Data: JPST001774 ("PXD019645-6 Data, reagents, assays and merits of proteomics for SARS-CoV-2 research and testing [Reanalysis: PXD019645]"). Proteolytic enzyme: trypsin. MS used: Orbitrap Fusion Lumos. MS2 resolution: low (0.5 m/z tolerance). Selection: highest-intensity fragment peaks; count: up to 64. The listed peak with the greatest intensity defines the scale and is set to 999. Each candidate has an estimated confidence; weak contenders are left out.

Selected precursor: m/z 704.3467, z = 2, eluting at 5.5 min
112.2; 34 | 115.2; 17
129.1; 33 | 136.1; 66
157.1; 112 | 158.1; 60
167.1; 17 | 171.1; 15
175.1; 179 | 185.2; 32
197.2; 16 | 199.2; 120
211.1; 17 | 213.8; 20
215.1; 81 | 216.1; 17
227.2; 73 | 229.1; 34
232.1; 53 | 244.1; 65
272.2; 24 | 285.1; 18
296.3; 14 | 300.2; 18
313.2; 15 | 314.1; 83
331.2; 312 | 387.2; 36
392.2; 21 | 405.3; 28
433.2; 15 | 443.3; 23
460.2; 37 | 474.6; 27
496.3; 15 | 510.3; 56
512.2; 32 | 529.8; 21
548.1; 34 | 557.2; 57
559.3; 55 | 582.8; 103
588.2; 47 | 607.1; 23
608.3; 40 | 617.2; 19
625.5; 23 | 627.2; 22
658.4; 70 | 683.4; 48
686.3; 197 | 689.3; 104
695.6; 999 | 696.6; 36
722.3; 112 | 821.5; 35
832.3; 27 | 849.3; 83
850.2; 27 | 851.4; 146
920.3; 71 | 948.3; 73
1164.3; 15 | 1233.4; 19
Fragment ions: a1+ at 129.1; immonium Y at 136.1; y1-H2O+ at 157.1; y1+ at 175.1; y2-NH3+ at 215.1; b2-NH3+ at 227.2; y2+ at 232.1; b2+ at 244.1; y3-NH3+ at 314.1; y3+ at 331.2; y4+ at 460.2; b5+ at 557.2; y5+ at 559.3; y10++ at 582.8; b6+ at 686.3; p-H2O++ at 695.6; y6+ at 722.3; b7-NH3+ at 832.3; b7+ at 849.3; b7+ isotope at 850.2; y7+ at 851.4; b8+ at 948.3
Best candidate: RSPSEEYVEVGR
Probability correct: 99%
Elemental formula: C59H94N18O22; Monoisotopic mass: 1406.6790 Da; Precursor error: -0.1 ppm; Stretches of unproven order: R1-S2, P3-E5